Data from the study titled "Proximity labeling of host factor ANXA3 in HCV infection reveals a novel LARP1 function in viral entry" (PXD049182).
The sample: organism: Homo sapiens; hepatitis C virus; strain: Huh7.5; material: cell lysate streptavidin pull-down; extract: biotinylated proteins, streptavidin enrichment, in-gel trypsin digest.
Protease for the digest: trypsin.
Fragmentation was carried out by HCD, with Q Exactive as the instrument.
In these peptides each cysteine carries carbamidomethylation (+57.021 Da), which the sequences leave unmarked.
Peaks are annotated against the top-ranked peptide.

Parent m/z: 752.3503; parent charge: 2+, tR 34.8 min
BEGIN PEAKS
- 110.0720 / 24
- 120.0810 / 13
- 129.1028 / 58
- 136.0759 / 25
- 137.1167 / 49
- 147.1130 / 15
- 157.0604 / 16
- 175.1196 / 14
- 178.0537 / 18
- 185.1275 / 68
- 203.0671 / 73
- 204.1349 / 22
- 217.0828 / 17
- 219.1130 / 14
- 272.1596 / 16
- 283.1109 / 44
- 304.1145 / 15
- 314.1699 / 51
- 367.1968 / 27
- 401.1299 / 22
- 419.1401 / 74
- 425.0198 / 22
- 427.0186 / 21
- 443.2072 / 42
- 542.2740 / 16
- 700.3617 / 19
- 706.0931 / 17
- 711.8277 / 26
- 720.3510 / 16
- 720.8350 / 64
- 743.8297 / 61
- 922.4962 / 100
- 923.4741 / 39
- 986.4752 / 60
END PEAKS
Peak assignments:
185.13,y1+
203.07,b2+
217.08,DT internal
304.11,b3+
314.17,y2+
401.13,b4-H2O+
419.14,b4+
443.21,y3+
542.27,y4+
720.35,precursor-CH4SO++
743.83,precursor-NH3++
986.48,y8+
Potential peptides: {"SDTDVSM(ox)PLVEER(+10)": "99%"}
PTMs: oxidation on M7 and a heavy SILAC label on R13
Molecular formula: C54[13C]6H100N12[15N]4O26S
Mass error: +4.1 ppm
Intensity explained: 44%
Bonds covered: 8 of 12
Protein match: Queuosine 5'-phosphate N-glycosylase/hydrolase (QNG1, Q5T6V5)